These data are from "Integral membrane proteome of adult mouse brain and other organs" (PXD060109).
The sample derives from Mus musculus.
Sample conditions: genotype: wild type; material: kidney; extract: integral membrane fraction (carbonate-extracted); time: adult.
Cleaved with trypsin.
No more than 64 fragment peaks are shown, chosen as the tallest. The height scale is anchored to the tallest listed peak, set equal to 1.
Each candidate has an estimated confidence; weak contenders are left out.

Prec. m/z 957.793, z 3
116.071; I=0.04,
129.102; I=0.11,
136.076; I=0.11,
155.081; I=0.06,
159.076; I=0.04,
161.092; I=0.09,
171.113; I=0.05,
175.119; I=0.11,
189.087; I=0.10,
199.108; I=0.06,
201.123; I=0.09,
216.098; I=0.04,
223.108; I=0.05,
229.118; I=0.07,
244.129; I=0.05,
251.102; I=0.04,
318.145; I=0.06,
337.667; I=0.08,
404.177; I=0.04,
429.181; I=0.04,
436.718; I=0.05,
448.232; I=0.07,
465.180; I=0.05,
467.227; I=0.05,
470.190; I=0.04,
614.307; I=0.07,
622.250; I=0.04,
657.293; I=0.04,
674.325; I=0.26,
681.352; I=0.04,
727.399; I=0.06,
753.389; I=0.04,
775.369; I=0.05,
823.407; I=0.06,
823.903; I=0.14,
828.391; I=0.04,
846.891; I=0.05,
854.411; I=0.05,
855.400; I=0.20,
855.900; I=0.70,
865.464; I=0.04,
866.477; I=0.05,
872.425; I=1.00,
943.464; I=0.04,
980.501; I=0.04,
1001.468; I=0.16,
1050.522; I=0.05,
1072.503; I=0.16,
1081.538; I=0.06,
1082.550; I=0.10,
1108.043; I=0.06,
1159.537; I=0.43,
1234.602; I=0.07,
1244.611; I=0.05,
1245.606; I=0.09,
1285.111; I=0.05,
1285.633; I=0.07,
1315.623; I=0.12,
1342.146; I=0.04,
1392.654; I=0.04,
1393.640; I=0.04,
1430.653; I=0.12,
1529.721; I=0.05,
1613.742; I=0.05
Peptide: TSNTN[Ammonia-loss]GVDTILDKVDGVSAEPTPESWR
ID confidence: moderate
Competing matches: none
Precursor neutral mass: 2870.357 Da
Fragment matches:
116.071; I=0.04 "unassigned",
129.102; I=0.11 "unassigned",
136.076; I=0.11 "unassigned",
155.081; I=0.06 "unassigned",
159.076; I=0.04 "internal SA",
161.092; I=0.09 "a(2)",
171.113; I=0.05 "internal PT-CO",
175.119; I=0.11 "y(1)",
189.087; I=0.10 "b(2)",
199.108; I=0.06 "internal PT",
201.123; I=0.09 "internal LD-CO",
216.098; I=0.04 "internal NT",
223.108; I=0.05 "unassigned",
229.118; I=0.07 "internal LD",
244.129; I=0.05 "internal DK",
251.102; I=0.04 "unassigned",
318.145; I=0.06 "unassigned",
337.667; I=0.08 "y(5)²⁺",
404.177; I=0.04 "b(4)",
429.181; I=0.04 "unassigned",
436.718; I=0.05 "y(7)²⁺",
448.232; I=0.07 "y(3)",
465.180; I=0.05 "unassigned",
467.227; I=0.05 "unassigned",
470.190; I=0.04 "unassigned",
614.307; I=0.07 "unassigned",
622.250; I=0.04 "unassigned",
657.293; I=0.04 "b(7)",
674.325; I=0.26 "y(5)",
681.352; I=0.04 "unassigned",
727.399; I=0.06 "unassigned",
753.389; I=0.04 "unassigned",
775.369; I=0.05 "y(6)",
823.407; I=0.06 "unassigned",
823.903; I=0.14 "unassigned",
828.391; I=0.04 "unassigned",
846.891; I=0.05 "unassigned",
854.411; I=0.05 "y(7)-H2O",
855.400; I=0.20 "y(7)-NH3",
855.900; I=0.70 "unassigned",
865.464; I=0.04 "unassigned",
866.477; I=0.05 "unassigned",
872.425; I=1.00 "y(7)",
943.464; I=0.04 "y(17)²⁺",
980.501; I=0.04 "unassigned",
1001.468; I=0.16 "y(8)",
1050.522; I=0.05 "y(19)²⁺",
1072.503; I=0.16 "y(9)",
1081.538; I=0.06 "unassigned",
1082.550; I=0.10 "unassigned",
1108.043; I=0.06 "y(20)²⁺",
1159.537; I=0.43 "y(10)",
1234.602; I=0.07 "y(23)²⁺",
1244.611; I=0.05 "unassigned",
1245.606; I=0.09 "unassigned",
1285.111; I=0.05 "y(24)²⁺",
1285.633; I=0.07 "unassigned",
1315.623; I=0.12 "y(12)",
1342.146; I=0.04 "y(25)²⁺",
1392.654; I=0.04 "unassigned",
1393.640; I=0.04 "unassigned",
1430.653; I=0.12 "y(13)",
1529.721; I=0.05 "y(14)",
1613.742; I=0.05 "b(16)"